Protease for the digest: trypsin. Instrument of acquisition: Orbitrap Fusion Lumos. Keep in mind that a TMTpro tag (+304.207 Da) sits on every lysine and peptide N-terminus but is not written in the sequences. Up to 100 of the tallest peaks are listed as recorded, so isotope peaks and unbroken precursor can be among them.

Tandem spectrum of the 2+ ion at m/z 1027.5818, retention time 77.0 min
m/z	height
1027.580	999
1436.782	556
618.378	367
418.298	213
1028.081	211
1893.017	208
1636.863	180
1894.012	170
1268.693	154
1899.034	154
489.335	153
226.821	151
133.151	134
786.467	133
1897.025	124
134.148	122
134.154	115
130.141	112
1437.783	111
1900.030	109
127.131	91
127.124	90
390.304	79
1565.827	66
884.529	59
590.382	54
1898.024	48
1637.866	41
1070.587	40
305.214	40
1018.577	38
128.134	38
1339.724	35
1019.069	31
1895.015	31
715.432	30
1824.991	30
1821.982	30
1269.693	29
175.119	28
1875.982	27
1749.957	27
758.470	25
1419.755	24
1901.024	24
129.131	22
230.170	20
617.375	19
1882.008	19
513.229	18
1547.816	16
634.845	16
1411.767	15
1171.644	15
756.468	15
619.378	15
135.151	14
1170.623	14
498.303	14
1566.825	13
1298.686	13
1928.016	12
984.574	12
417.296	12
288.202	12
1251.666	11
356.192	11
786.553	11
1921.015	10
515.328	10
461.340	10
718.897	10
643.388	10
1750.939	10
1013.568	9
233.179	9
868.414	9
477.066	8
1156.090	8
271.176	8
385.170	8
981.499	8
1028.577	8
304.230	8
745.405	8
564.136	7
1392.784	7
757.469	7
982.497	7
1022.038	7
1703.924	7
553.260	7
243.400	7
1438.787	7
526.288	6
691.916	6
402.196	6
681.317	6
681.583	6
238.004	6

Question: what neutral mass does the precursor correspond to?
Computed: 2053.149 Da. Method: (m/z − 1.00728) × 2.

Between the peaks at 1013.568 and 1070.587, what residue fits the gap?
The separation is 57.019, consistent with glycine (G) at residue mass 57.021.

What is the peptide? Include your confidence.
LAEPAPTGEQLQNILR
Conf.: high

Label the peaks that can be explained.
175.119,y(1)
288.202,y(2)
515.328,y(4)
643.388,y(5)
756.468,y(6)
884.529,y(7)
1013.568,y(8)
1070.587,y(9)
1171.644,y(10)
1268.693,y(11)
634.845,y(11)^2
1339.724,y(12)
1436.782,y(13)
718.897,y(13)^2
1565.827,y(14)
1636.863,y(15)
418.298,b(1)
489.335,b(2)
618.378,b(3)
715.432,b(4)
786.467,b(5)
984.574,b(7)
1170.623,b(9)
1298.686,b(10)
1411.767,b(11)
271.176,y(2)-17
498.303,y(4)-17
1251.666,y(11)-17
1419.755,y(13)-17
1547.816,y(14)-18
390.304,a(1)
461.340,a(2)
590.382,a(3)
758.470,a(5)
1018.577,p-18^2
1027.580,p^2
356.192,int. LQN
385.170,int. PTGE
513.229,int. PTGEQ
553.260,int. PAPTGE
305.214,cleaved tag
127.124,reporter
127.131,reporter
128.134,reporter
129.131,reporter
130.141,reporter
133.151,reporter
134.148,reporter
134.154,reporter
135.151,reporter
619.378,b(3) 13C
757.469,y(6) 13C
1028.081,p^2 13C
1028.577,p^2 13C2
1269.693,y(11) 13C
1437.783,y(13) 13C
1438.787,y(13) 13C2
1566.825,y(14) 13C
1637.866,y(15) 13C

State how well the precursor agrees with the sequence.
That is an error of -0.1 ppm, since the calculated m/z is 1027.5819.